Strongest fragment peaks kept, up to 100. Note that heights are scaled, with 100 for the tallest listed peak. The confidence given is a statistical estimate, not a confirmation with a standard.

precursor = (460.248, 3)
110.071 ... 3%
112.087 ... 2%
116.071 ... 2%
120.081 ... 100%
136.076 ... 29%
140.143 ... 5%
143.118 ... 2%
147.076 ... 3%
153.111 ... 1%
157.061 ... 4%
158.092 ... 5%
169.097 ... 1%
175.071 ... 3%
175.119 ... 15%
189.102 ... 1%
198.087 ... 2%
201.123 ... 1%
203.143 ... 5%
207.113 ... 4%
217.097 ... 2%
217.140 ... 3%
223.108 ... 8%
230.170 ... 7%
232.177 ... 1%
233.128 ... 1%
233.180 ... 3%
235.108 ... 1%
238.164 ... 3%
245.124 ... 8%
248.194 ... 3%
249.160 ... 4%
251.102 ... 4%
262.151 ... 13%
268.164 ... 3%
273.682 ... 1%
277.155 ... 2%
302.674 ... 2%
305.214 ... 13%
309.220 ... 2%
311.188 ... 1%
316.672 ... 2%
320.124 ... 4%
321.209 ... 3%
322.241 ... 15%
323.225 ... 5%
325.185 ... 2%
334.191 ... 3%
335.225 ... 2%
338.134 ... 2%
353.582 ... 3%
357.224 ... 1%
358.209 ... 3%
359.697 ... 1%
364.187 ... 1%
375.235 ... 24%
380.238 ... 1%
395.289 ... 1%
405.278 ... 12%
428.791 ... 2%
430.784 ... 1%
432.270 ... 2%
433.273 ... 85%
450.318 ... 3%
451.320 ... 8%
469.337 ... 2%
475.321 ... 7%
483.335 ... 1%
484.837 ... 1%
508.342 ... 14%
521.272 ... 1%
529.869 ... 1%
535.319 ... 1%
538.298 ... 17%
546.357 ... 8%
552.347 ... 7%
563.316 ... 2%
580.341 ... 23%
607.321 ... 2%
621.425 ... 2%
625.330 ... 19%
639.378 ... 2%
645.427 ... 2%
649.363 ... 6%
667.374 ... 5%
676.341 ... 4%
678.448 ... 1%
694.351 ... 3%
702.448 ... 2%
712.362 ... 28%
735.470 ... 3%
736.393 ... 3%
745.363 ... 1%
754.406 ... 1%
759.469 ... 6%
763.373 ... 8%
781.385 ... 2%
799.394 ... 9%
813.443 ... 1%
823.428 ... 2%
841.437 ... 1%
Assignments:
imm. R-NH3: 112.087
imm. F: 120.081
imm. Y: 136.076
int(SS-CO): 147.076
int(SS-H2O): 157.061
y1-NH3: 158.092
int(SS): 175.071
y1: 175.119
int(LS): 201.123
int(FS-CO): 207.113
int(FS-H2O): 217.097
int(SY-CO): 223.108
int(FS): 235.108
y2-NH3: 245.124
int(YL-CO): 249.160
int(SY): 251.102
y2: 262.151
int(YL): 277.155
whole tag: 305.214
int(SSY-H2O): 320.124
int(SSY): 338.134
y3-H2O: 357.224
y3-NH3: 358.209
int(SYL): 364.187
y3: 375.235
a1: 405.278
b1: 433.273
y4-NH3: 521.272
y4: 538.298
a2: 552.347
b2-NH3: 563.316
b2: 580.341
y5-H2O: 607.321
y5: 625.330
a3: 639.378
b3-H2O: 649.363
b3: 667.374
y6-H2O: 694.351
y6: 712.362
b4-H2O: 736.393
b4: 754.406
y7-H2O: 781.385
y7: 799.394
a5: 813.443
b5-H2O: 823.428
b5: 841.437
Proposed peptides:
1) [TMTpro]-QFSSSYLSR | 0.99
Mods: a TMTpro tag on the N-terminus
Elemental formula: C55[13C]7H96N14[15N]2O19
Share of listed intensity explained: 74%
Bond coverage: 8 of 8
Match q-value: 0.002
Measured neutral mass: 1377.722 Da
Stretches of unproven order: none

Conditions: The sample was obtained from Mus musculus. Recorded for this sample: extract: streptavidin-enriched biotinylated proteins; fraction: fraction 6. enzyme=trypsin. Fragmentation technique: HCD.